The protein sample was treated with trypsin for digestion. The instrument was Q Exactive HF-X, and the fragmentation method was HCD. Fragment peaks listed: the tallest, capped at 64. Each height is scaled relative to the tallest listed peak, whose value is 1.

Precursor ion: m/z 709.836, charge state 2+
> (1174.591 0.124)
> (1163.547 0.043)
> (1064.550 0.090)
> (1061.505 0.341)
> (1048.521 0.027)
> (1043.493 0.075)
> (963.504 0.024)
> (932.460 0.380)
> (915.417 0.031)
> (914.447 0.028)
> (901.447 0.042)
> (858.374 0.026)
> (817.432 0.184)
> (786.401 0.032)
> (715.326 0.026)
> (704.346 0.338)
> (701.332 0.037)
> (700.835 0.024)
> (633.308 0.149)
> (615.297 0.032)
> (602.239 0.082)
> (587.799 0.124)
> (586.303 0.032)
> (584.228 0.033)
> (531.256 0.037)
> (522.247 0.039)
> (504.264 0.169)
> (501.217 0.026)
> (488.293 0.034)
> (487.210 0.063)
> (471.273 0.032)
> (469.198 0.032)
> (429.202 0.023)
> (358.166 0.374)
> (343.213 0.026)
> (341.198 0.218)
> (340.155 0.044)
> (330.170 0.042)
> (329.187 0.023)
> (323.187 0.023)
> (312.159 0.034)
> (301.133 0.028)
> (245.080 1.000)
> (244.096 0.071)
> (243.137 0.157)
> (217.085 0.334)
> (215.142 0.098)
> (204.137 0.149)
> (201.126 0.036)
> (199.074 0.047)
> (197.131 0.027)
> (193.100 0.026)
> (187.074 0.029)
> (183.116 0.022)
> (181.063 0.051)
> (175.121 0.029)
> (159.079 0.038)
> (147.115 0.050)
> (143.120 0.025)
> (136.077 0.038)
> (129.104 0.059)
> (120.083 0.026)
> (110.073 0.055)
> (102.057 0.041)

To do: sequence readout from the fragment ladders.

The neutral mass is 1417.657 Da for the 2+ precursor at m/z 709.836.

The y-ion series, read from the C-terminus, with a start of 19.018 (water plus a proton):
y1 147.115: +128.097 = K
y2 204.137: +57.022 = G
y3 341.198: +137.061 = H
y4 504.264: +163.066 = Y
y5 633.308: +129.044 = E
y6 704.346: +71.038 = A
y7 817.432: +113.086 = L/I
y8 932.460: +115.028 = D
y9 1061.505: +129.045 = E
y10 1174.591: +113.086 = L/I
The last y ion falls 244.07 short of MH+, which corresponds to possibly D + E, or M(+15.99) + P (order not shown)

b ions in order from the N-terminus, measured from a proton (1.007):
b2 245.080: +244.073 = possibly D + E, or M(+15.99) + P (order not shown)
b3 358.166: +113.086 = L/I
b4 487.210: +129.044 = E
b5 602.239: +115.029 = D
b6 715.326: +113.087 = L/I

Together the steps give <244.073>LEDLAEYHGK, with each open stretch written as its mass. Leu and Ile weigh the same, so both are written L.

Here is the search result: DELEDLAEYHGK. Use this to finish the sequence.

244.073 = DE (calculated 244.070)
Whole peptide: calculated 1417.636 Da, measured 1417.657.

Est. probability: 99%
Ion assignments: b2+ = 245.080; y8+ = 932.460; b3+ = 358.166; y9+ = 1061.505; y6+ = 704.346; a2+ = 217.085; y3+ = 341.198; y7+ = 817.432; y4+ = 504.264; int. EL = 243.137; y2+ = 204.137; y5+ = 633.308; y10+ = 1174.591; y10++ = 587.799; int. EL-CO = 215.142; b5+ = 602.239; y9-H2O+ = 1043.493; b4+ = 487.210; y1-H2O+ = 129.104; imm. H = 110.073; y1+ = 147.115; b3-H2O+ = 340.155; a3+ = 330.170; imm. E = 102.057; y9-H2O++ = 522.247; imm. Y = 136.077; p-H2O++ iso1 = 701.332; y9++ = 531.256; b5-H2O+ = 584.228; b4-H2O+ = 469.198; y5-H2O+ = 615.297; int. YH = 301.133; y8-H2O+ = 914.447; int. AEYH = 501.217; b6+ = 715.326; p-H2O++ = 700.835; y3-H2O+ = 323.187; int. EDLA = 429.202